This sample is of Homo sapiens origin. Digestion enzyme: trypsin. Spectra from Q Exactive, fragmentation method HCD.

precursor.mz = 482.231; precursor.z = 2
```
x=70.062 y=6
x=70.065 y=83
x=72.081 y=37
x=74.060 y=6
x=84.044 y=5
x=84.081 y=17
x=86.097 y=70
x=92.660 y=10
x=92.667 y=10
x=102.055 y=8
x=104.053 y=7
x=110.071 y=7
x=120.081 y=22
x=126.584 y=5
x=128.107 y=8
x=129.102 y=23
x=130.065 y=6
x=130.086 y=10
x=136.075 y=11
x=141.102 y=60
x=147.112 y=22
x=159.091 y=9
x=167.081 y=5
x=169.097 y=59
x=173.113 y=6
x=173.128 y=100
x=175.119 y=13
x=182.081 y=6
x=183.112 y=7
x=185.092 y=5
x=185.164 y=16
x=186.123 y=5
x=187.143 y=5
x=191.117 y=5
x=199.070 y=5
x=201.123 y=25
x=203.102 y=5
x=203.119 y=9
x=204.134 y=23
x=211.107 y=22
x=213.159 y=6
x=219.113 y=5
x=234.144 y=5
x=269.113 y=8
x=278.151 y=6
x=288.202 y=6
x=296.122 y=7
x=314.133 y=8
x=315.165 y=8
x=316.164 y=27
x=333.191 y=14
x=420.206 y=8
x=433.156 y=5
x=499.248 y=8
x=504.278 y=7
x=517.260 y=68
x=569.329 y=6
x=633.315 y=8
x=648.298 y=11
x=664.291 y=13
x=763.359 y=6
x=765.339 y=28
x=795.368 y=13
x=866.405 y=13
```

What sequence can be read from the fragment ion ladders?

Precursor record: m/z 482.231 | charge 2+ | neutral mass 962.447 Da.

y series read C-terminus first; origin at water plus a proton (19.018):
y1 147.112: +128.094 = K
y2 204.134: +57.022 = G
y4 420.206: +216.072 = maybe D + T, or E + S; order not shown
y5 517.260: +97.054 = P
y6 648.298: +131.038 = M
y7 795.368: +147.070 = F
y8 866.405: +71.037 = A
What is left from the last y ion to MH+: 97.05 = P

b series from the N-terminal end, starting value H+ (1.007):
b2 169.097: +168.090 = maybe A + P; order not shown
b3 316.164: +147.067 = F

Result: PAFMP[216.072]GK, incomplete where a mass is shown.

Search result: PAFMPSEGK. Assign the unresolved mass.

- SE: calculated 216.075, observed 216.072
Whole peptide: calculated 962.453 Da, measured 962.447.

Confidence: 99%
Marked peaks:
* 70.065 = immonium P
* 84.044 = immonium E-H2O
* 84.081 = immonium K-NH3
* 102.055 = immonium E
* 104.053 = immonium M
* 120.081 = immonium F
* 129.102 = y1-H2O
* 130.086 = y1-NH3
* 141.102 = a2
* 147.112 = y1
* 167.081 = PS-H2O internal
* 169.097 = b2
* 185.092 = PS internal
* 186.123 = y2-H2O
* 191.117 = AF-CO internal
* 204.134 = y2
* 219.113 = AF internal
* 296.122 = PSE-H2O internal
* 314.133 = PSE internal
* 315.165 = y3-H2O
* 316.164 = b3
* 420.206 = y4
* 499.248 = y5-H2O
* 517.260 = y5
* 648.298 = y6
* 795.368 = y7
* 866.405 = y8